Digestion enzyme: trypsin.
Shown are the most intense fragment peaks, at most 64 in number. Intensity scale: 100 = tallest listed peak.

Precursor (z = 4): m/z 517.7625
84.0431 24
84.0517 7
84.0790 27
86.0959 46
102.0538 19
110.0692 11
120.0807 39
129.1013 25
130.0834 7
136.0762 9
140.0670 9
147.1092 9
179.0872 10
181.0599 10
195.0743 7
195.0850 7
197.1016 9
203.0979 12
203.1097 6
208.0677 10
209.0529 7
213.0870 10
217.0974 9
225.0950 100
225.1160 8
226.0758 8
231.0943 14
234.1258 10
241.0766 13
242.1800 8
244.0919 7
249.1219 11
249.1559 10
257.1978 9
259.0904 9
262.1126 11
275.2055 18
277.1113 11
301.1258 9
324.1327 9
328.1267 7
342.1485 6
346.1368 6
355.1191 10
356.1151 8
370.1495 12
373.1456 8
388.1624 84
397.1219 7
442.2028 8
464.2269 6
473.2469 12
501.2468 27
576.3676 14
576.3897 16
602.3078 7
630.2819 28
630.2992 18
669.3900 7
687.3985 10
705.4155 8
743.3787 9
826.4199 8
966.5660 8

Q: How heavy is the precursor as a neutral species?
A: First m/z − 1.00728, then × 4: 2067.021 Da.

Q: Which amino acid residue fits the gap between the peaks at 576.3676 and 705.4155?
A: Taking the difference yields 129.0479, in agreement with glutamate (E), residue mass 129.0426.

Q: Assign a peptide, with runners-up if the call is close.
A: SHYIELTEENFESTIKK
How sure: 0.99

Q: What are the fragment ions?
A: [(84.0431, "Imm-E-H2O"), (84.0790, "Imm-K-NH3"), (86.0959, "Imm-L/I"), (102.0538, "Imm-E"), (110.0692, "Imm-H"), (120.0807, "Imm-F"), (129.1013, "y1-H2O"), (130.0834, "y1-NH3"), (136.0762, "Imm-Y"), (147.1092, "y1"), (197.1016, "a2"), (203.0979, "internal TE-CO"), (213.0870, "internal TE-H2O"), (225.0950, "b2"), (231.0943, "internal TE"), (234.1258, "internal NF-CO"), (241.0766, "internal EE-H2O"), (242.1800, "internal IK"), (244.0919, "internal EN"), (249.1219, "internal FE-CO"), (257.1978, "y2-H2O"), (259.0904, "internal EE"), (262.1126, "internal NF"), (275.2055, "y2"), (277.1113, "internal FE"), (301.1258, "internal HY"), (370.1495, "b3-H2O"), (388.1624, "b3"), (473.2469, "a4"), (501.2468, "b4"), (576.3676, "y5"), (630.2819, "b5"), (687.3985, "y6-H2O"), (705.4155, "y6"), (743.3787, "b6"), (826.4199, "b7-H2O")]

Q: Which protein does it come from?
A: Thioredoxin (trxA, P66928, Helicobacter pylori), residues 2 to 18.

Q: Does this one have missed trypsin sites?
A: 1, C-terminal to K16.